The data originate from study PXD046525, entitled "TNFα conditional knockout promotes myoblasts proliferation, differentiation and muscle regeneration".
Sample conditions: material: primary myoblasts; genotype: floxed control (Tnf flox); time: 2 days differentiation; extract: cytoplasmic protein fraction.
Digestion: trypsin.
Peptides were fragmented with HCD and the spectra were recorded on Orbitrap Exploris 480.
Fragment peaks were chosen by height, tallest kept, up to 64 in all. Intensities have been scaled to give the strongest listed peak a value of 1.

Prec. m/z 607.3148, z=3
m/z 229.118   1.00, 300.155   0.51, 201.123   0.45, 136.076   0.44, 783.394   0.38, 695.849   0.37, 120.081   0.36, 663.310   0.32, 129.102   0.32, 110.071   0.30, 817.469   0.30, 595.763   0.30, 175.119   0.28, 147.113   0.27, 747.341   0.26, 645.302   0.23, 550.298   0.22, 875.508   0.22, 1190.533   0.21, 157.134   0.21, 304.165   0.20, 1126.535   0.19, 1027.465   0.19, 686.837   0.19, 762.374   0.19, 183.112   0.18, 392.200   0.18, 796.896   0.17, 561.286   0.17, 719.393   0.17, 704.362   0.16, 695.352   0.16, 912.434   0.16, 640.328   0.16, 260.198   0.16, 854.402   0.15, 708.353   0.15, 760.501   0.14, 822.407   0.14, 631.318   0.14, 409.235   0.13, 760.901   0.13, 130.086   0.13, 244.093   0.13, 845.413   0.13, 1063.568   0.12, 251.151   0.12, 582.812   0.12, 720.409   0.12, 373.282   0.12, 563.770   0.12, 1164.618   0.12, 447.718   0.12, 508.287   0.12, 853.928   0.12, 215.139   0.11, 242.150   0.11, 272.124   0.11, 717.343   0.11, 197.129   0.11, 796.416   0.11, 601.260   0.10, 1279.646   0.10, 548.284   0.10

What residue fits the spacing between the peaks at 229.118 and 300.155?
A difference of 71.037 is observed; it matches alanine (A), residue mass 71.037.

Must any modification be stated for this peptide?
Yes, report deamidation on N10.

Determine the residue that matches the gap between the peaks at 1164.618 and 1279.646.
The residue mass of aspartate (D) is 115.027, which matches the gap of 115.028.

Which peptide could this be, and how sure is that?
{"LDALQDTGMN[+0.9840]HHLLLK": "85%"}

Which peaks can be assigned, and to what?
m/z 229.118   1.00 b2, 300.155   0.51 b3, 201.123   0.45 a2, 136.076   0.44 unknown, 783.394   0.38 unknown, 695.849   0.37 y12-NH3^2, 120.081   0.36 unknown, 663.310   0.32 unknown, 129.102   0.32 y1-H2O, 110.071   0.30 imm. H, 817.469   0.30 unknown, 595.763   0.30 unknown, 175.119   0.28 unknown, 147.113   0.27 y1, 747.341   0.26 unknown, 645.302   0.23 unknown, 550.298   0.22 unknown, 875.508   0.22 y7, 1190.533   0.21 unknown, 157.134   0.21 unknown, 304.165   0.20 unknown, 1126.535   0.19 unknown, 1027.465   0.19 unknown, 686.837   0.19 unknown, 762.374   0.19 unknown, 183.112   0.18 unknown, 392.200   0.18 unknown, 796.896   0.17 unknown, 561.286   0.17 unknown, 719.393   0.17 unknown, 704.362   0.16 y12^2, 695.352   0.16 y12-H2O^2, 912.434   0.16 unknown, 640.328   0.16 y11^2, 260.198   0.16 y2, 854.402   0.15 unknown, 708.353   0.15 unknown, 760.501   0.14 unknown, 822.407   0.14 unknown, 631.318   0.14 y11-H2O^2, 409.235   0.13 unknown, 760.901   0.13 y13^2, 130.086   0.13 y1-NH3, 244.093   0.13 unknown, 845.413   0.13 y15-NH3^2, 1063.568   0.12 y9, 251.151   0.12 unknown, 582.812   0.12 y10^2, 720.409   0.12 unknown, 373.282   0.12 y3, 563.770   0.12 unknown, 1164.618   0.12 y10, 447.718   0.12 unknown, 508.287   0.12 unknown, 853.928   0.12 y15^2, 215.139   0.11 unknown, 242.150   0.11 unknown, 272.124   0.11 unknown, 717.343   0.11 unknown, 197.129   0.11 unknown, 796.416   0.11 y14^2, 601.260   0.10 unknown, 1279.646   0.10 y11, 548.284   0.10 unknown